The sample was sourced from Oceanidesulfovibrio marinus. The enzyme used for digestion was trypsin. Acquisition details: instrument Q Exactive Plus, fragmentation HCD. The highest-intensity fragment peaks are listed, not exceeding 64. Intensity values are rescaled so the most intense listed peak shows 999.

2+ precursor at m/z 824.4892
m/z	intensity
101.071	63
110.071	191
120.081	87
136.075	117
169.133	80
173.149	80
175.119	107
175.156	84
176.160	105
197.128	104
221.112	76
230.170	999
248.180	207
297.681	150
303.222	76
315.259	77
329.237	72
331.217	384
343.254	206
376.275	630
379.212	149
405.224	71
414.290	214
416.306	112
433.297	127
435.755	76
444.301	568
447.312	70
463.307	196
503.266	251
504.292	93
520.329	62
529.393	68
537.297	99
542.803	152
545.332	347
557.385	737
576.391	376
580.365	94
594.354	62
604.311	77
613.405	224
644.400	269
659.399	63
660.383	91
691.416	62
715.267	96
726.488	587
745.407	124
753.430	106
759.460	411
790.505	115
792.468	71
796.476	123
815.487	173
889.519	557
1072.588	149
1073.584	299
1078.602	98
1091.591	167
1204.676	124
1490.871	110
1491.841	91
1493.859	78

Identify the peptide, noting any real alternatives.
[TMT6plex]-TILW[Oxidation]PTDLSK[TMT6plex], 90%

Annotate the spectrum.
  230.170 cleaved tag
  557.385 b(3)
  376.275 y(1)
  444.301 b(2)
  889.519 y(6)
  759.460 b(4)
  331.217 b(1)
  576.391 y(3)
  1073.584 y(7)-H2O
  463.307 y(2)
  815.487 p-H2O++
  1091.591 y(7)
  1072.588 b(7)
  1204.676 y(8)
  416.306 a(2)
  537.297 y(7)-H2O++
  303.222 a(1)
  792.468 y(5)
  529.393 a(3)
  691.416 y(4)